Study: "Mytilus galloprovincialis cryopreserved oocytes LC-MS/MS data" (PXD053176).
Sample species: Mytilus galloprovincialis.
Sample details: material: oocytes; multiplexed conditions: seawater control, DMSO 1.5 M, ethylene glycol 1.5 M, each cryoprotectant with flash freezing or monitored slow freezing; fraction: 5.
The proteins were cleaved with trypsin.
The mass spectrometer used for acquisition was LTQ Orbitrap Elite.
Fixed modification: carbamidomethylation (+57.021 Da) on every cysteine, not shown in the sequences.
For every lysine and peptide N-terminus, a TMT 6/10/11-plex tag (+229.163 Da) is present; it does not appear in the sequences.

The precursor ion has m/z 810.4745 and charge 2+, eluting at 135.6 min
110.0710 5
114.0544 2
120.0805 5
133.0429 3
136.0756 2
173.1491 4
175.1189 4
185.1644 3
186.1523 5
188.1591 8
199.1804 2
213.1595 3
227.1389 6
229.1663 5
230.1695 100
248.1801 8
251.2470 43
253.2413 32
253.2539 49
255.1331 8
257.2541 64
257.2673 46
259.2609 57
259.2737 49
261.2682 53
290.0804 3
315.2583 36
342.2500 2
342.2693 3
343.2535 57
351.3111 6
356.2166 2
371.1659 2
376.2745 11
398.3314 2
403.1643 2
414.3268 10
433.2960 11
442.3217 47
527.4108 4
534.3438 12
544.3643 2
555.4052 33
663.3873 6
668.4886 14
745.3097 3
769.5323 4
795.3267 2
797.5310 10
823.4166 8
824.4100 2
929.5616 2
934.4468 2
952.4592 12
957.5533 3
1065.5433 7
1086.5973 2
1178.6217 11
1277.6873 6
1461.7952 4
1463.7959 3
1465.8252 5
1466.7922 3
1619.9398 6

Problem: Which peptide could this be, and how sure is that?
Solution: LVLLECETGK
Certainty: 0.99
Could also be: none

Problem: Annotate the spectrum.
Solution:
133.0429 → imm C(cam)
230.1695 → whole tag
315.2583 → a1+
343.2535 → b1+
356.2166 → LLE internal
376.2745 → y1+
403.1643 → LEC internal
414.3268 → a2+
433.2960 → y2+
442.3217 → b2+
527.4108 → a3+
534.3438 → y3+
555.4052 → b3+
663.3873 → y4+
668.4886 → b4+
769.5323 → a5+
797.5310 → b5+
823.4166 → y5+
929.5616 → a6+
934.4468 → y6-H2O+
952.4592 → y6+
957.5533 → b6+
1065.5433 → y7+
1086.5973 → b7+
1178.6217 → y8+
1277.6873 → y9+
1619.9398 → p+

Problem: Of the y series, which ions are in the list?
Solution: y1, y2, y3, y4, y5, y6, y7, y8 and y9.

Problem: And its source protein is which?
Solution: Ragulator complex protein LAMTOR2 (MGAL_10B069556, A0A8B6GDJ2), residues 71 to 80.

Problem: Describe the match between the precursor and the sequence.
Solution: The mass error is -1.6 ppm, as the calculated m/z is 810.4758.

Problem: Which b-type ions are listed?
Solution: b1, b2, b3, b4, b5, b6 and b7.